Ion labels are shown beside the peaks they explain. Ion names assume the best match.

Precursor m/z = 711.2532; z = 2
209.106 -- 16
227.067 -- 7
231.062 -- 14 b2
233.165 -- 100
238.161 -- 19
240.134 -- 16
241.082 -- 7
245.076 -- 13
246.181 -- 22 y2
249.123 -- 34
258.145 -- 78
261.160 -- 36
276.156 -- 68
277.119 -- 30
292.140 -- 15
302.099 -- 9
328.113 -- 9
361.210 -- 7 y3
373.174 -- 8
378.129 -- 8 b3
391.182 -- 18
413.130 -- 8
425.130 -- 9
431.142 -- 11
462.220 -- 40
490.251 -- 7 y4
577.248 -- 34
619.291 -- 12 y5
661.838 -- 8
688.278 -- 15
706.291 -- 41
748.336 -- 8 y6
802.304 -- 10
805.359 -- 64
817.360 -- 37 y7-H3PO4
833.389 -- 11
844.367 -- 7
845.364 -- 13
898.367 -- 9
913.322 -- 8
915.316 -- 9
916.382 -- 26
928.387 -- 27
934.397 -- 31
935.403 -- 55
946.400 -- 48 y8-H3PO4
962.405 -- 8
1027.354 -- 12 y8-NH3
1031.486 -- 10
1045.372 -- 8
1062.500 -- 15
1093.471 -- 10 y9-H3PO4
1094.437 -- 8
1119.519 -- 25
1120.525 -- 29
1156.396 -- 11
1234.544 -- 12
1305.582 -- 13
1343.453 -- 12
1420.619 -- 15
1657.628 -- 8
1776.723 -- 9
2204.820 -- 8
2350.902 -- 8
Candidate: DDFES(+79.97)EEEDVK (confidence 90%)
Chemical formula: C55H81N12O30P
Explained intensity: 14%
Bonds covered: 7 of 10
Taxon: Homo sapiens
Stretches of unproven order: E4-S5, V10-K11

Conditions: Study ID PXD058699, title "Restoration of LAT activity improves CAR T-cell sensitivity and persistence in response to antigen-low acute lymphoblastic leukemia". Species of origin: Homo sapiens. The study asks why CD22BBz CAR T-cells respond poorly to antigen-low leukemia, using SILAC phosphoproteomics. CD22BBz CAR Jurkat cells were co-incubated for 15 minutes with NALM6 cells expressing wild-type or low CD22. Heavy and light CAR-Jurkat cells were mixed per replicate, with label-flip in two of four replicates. Enzyme used for proteolysis: trypsin. The instrument was Q Exactive HF-X. Fragment peaks have been charge-reduced to 1+ wherever their charge could be determined.